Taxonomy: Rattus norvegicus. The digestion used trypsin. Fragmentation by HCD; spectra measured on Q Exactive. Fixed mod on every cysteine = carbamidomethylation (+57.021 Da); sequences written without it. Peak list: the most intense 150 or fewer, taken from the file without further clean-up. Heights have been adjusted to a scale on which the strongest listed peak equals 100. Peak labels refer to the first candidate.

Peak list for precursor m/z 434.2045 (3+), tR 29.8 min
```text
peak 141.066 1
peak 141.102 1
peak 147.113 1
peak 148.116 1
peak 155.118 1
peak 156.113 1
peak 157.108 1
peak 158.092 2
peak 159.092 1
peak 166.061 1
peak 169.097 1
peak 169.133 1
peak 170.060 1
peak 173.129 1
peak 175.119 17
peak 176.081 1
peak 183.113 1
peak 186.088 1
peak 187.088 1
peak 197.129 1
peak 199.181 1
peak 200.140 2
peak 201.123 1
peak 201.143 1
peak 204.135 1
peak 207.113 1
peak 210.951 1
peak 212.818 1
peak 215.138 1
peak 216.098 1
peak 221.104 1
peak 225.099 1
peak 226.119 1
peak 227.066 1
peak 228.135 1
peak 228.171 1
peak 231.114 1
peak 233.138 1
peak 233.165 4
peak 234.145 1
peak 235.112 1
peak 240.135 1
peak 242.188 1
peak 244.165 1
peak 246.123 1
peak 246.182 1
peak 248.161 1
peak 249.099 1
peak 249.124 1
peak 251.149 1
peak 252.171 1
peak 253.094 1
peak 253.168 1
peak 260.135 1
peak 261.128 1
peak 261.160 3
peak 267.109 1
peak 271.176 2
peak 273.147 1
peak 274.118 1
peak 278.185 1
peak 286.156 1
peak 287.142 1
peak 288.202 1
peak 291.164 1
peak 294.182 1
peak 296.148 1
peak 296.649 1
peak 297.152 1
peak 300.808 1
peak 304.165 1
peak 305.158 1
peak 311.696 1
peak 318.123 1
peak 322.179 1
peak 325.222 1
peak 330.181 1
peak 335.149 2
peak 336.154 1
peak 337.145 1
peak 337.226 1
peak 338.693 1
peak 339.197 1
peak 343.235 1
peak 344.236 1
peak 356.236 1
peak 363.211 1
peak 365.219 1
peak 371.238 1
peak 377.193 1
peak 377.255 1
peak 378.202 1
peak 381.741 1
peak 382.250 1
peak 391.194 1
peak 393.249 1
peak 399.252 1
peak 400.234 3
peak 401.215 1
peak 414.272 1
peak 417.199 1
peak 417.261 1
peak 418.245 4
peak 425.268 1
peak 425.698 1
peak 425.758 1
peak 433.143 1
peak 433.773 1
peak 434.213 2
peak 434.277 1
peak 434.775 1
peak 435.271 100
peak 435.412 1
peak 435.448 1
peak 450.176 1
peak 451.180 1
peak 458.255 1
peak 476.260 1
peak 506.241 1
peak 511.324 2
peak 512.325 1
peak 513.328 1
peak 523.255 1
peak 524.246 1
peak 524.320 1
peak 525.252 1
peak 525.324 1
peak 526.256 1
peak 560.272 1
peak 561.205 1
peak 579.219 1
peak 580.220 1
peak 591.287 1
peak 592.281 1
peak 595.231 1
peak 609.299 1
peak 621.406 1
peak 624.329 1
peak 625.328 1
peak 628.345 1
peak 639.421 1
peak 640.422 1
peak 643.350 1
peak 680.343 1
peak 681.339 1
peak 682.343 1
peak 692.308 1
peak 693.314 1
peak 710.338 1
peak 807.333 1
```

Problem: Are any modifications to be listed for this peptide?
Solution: No, none to report.

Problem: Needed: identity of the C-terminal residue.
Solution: It is arginine (R).

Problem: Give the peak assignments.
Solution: 175.119 -> y1, 335.149 -> y2, 450.176 -> y3, 579.219 -> y4, 692.308 -> y5, 807.333 -> y6, 267.109 -> b2, 609.299 -> b5, 157.108 -> y1-H2O, 158.092 -> y1-NH3, 318.123 -> y2-NH3, 561.205 -> y4-H2O, 249.099 -> b2-H2O, 377.193 -> b3-H2O, 476.260 -> b4-H2O, 591.287 -> b5-H2O, 296.148 -> b5-H2O(2+), 228.171 -> internal KV, 296.649 -> b5-H2O(2+) isotope, 297.152 -> b5-H2O(2+) 2nd isotope, 336.154 -> y2 isotope, 451.180 -> y3 isotope, 580.220 -> y4 isotope, 693.314 -> y5 isotope

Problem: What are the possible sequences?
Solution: EHKVDIEDCR
Estimated probability: 0.99
Likely interfering peptide: NLKPAPVK (2+, m/z 433.78): 147.113 -> y1, 228.135 -> b2, 246.182 -> y2, 343.235 -> y3, 414.272 -> y4, 511.324 -> y5, 524.320 -> b5, 639.421 -> y6